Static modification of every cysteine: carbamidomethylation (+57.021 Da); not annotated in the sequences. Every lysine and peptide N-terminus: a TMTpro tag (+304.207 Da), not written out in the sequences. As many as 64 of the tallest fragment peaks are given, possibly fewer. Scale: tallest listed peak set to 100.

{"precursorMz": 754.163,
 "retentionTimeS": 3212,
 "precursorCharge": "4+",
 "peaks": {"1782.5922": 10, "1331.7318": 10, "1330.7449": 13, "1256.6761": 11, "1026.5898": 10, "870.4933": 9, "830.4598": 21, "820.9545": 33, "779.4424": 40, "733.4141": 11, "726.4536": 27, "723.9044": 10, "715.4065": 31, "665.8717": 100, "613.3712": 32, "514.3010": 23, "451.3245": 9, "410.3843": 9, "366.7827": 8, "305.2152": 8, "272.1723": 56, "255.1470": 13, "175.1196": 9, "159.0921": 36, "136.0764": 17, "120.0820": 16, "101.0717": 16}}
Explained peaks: immonium Q = 101.0717; immonium W = 159.0921; y1 = 175.1196; y2-NH3 = 255.1470; y2 = 272.1723; intact tag = 305.2152; y4 = 514.3010; y5 = 613.3712; b9++ = 665.8717; b10++ = 715.4065; y6 = 726.4536; b11++ = 779.4424; b12-H2O++ = 820.9545; b13-H2O++ = 870.4933; y8 = 1026.5898; y10 = 1256.6761; b9 = 1330.7449
Best match: LREPLSSQDVQTVTENWLVLEPR
Match probability: 0.90
Close rivals: none close
Calculated monoisotopic mass: 3012.6205 Da
Protein: Coiled-coil and C2 domain-containing protein 1B (Cc2d1b, Q8BRN9)
Location: 824-846
Organism: Mus musculus
Order not fixed by the main ion series: L1-D9, T12-V13, T14-E15, N16-W17, L20-E21

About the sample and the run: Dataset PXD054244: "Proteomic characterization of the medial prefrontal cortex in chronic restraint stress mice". The specimen is from Mus musculus. Conditions of this sample: material: medial prefrontal cortex. Digested with trypsin. The mass spectrometer used for acquisition was Orbitrap Fusion Lumos.